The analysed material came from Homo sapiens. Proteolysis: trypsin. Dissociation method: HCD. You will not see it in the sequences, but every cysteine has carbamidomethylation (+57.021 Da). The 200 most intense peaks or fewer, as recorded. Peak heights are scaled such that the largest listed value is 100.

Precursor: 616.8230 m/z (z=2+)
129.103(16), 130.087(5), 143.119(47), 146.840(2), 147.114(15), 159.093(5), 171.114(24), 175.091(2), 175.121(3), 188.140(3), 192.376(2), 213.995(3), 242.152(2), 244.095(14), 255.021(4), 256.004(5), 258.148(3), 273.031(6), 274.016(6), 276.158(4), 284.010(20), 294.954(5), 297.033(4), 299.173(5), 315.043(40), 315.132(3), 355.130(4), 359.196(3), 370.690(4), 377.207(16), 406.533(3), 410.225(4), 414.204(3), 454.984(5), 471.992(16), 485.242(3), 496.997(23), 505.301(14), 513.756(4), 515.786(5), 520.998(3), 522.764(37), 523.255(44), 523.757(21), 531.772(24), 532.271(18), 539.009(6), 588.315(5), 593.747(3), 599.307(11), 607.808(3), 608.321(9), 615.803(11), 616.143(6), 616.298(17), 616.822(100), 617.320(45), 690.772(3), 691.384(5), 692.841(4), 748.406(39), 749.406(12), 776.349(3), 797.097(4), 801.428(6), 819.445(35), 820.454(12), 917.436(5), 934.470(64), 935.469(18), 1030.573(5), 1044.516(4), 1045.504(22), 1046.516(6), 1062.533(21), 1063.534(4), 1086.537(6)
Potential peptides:
1. GLQDAGWKTEK - 99%
Backbone bonds with an ion: 10 of 10 | Source protein: RUS family member 1 (RUSF1, Q96GQ5) | Residues whose order the peaks leave open: none
Ion assignments: 129.103 (y1-H2O); 130.087 (y1-NH3); 143.119 (a2); 147.114 (y1); 159.093 (immonium W); 171.114 (b2); 242.152 (int LQ); 244.095 (int QD); 258.148 (y2-H2O); 276.158 (y2); 299.173 (b3); 315.132 (int QDA); 359.196 (y3-H2O); 377.207 (y3); 410.225 (y7++); 414.204 (b4); 485.242 (b5); 505.301 (y4); 522.764 (y9-H2O++); 523.255 (y9-NH3++); 523.757 (y9-NH3++ iso1); 531.772 (y9++); 532.271 (y9++ iso1); 588.315 (y10++); 607.808 (prec-H2O++); 608.321 (prec-NH3++); 616.822 (prec++); 617.320 (prec++ iso1); 691.384 (y5); 748.406 (y6); 749.406 (y6 iso1); 801.428 (y7-H2O); 819.445 (y7); 820.454 (y7 iso1); 917.436 (y8-NH3); 934.470 (y8); 935.469 (y8 iso1); 1044.516 (y9-H2O); 1045.504 (y9-NH3); 1046.516 (y9-NH3 iso1); 1062.533 (y9); 1063.534 (y9 iso1); 1086.537 (b10)